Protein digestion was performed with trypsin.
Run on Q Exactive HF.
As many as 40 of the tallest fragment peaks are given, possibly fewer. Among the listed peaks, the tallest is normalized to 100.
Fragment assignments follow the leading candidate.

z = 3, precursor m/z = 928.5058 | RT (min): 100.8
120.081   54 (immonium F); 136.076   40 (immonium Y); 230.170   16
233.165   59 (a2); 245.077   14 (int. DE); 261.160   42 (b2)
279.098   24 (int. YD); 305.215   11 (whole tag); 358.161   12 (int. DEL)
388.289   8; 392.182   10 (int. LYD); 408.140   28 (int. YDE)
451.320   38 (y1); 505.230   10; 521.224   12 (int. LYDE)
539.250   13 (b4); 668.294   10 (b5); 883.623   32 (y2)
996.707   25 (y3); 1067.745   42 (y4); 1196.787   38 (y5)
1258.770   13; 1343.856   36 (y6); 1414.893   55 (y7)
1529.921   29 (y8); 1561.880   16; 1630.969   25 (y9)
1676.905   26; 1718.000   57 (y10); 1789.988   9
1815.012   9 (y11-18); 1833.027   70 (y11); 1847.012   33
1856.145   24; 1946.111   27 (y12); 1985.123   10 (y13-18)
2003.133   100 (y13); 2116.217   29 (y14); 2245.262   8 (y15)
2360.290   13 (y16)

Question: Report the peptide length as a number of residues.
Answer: 19 residues in total.

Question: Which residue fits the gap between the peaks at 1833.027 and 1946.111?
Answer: gap=113.084; residue=leucine or isoleucine (L/I); residue mass=113.084

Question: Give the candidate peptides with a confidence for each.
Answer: FLYDELGLDSTDAFEALK[TMTpro]K[TMTpro] (confidence 99%)

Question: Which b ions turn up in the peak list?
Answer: b2, b4 and b5.

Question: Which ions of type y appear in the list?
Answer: y1, y2, y3, y4, y5, y6, y7, y8, y9, y10, y11, y12, y13, y14, y15 and y16.

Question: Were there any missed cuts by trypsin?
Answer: n = 1; after K18.